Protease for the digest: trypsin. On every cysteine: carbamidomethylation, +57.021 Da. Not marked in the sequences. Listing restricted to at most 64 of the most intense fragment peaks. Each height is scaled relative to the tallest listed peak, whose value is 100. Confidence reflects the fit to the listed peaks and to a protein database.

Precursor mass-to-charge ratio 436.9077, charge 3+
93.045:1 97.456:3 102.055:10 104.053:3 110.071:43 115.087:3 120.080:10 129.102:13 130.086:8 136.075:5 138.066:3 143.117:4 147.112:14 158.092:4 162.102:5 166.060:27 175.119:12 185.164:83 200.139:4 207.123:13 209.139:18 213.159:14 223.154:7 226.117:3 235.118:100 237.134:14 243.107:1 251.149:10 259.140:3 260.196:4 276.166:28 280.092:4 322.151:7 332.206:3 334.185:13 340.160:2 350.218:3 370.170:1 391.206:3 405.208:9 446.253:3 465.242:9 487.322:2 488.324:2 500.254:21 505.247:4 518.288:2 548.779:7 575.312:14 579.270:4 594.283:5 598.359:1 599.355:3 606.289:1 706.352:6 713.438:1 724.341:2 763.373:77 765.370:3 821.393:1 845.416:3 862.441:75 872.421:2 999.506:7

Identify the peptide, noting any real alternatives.
- LVPHVGMGLETR	99%

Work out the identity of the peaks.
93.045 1 ?
97.456 3 ?
102.055 10 Imm-E
104.053 3 Imm-M
110.071 43 Imm-H
115.087 3 ?
120.080 10 ?
129.102 13 ?
130.086 8 ?
136.075 5 ?
138.066 3 ?
143.117 4 ?
147.112 14 ?
158.092 4 y1-NH3
162.102 5 ?
166.060 27 ?
175.119 12 y1
185.164 83 a2
200.139 4 ?
207.123 13 int. PH-CO
209.139 18 int. HV-CO
213.159 14 b2
223.154 7 ?
226.117 3 ?
235.118 100 int. PH
237.134 14 int. HV
243.107 1 ?
251.149 10 ?
259.140 3 y2-NH3
260.196 4 ?
276.166 28 y2
280.092 4 ?
322.151 7 ?
332.206 3 ?
334.185 13 int. VPH
340.160 2 ?
350.218 3 ?
370.170 1 ?
391.206 3 int. PHVG
405.208 9 y3
446.253 3 ?
465.242 9 ?
487.322 2 ?
488.324 2 ?
500.254 21 y9++
505.247 4 ?
518.288 2 y4
548.779 7 y10++
575.312 14 y5
579.270 4 int. PHVGMG
594.283 5 ?
598.359 1 ?
599.355 3 ?
606.289 1 ?
706.352 6 y6
713.438 1 ?
724.341 2 ?
763.373 77 y7
765.370 3 ?
821.393 1 ?
845.416 3 y8-NH3
862.441 75 y8
872.421 2 ?
999.506 7 y9

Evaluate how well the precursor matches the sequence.
The m/z should be 436.9079 in theory, so the error is -0.5 ppm.

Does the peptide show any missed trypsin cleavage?
Missed sites: 0.

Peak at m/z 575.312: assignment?
The identity of the m/z 575.312 peak is y5: the last 5 residues (GLETR), charge 1+.

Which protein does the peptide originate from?
Genome polyprotein (A0A1S6Q9R3, Dengue virus), residues 209 to 220 (shared; other genes: 249).